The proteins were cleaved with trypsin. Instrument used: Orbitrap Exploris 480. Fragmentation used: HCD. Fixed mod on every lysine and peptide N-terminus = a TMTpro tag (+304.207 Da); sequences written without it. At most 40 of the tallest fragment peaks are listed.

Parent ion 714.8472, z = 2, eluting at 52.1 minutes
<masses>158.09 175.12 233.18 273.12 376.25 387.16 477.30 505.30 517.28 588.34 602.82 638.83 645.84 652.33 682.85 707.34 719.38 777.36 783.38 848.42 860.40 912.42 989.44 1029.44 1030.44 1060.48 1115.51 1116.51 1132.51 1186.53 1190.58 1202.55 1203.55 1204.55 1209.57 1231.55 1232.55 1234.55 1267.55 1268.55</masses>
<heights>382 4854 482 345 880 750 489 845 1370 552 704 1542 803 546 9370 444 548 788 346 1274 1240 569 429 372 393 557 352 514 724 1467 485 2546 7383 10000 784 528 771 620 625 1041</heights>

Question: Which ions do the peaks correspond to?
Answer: y1 175.12; y4 517.28; y6 777.36; b1 376.25; b2 505.30; b3 652.33; b4 783.38; b5 912.42; y1-17 158.09; y2-17 273.12; y3-17 387.16; y7-64 860.40; y8-64 989.44; b3-64 588.34; b4-64 719.38; b5-64 848.42; b8-64 1190.58; a2 477.30; precursor-64^2+ 682.85

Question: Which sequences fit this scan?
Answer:
1) AEM[+15.9949]MELNDR, probability 0.99

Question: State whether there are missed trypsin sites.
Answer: No, none.

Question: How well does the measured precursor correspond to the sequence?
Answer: Since the calculated m/z is 714.8427, the error works out to +6.2 ppm.

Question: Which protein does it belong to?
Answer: Glial fibrillary acidic protein (Gfap, P03995), residues 68 to 76.

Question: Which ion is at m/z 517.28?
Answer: m/z 517.28 is assigned as y4, that is, the last 4 residues (LNDR), charge 1+.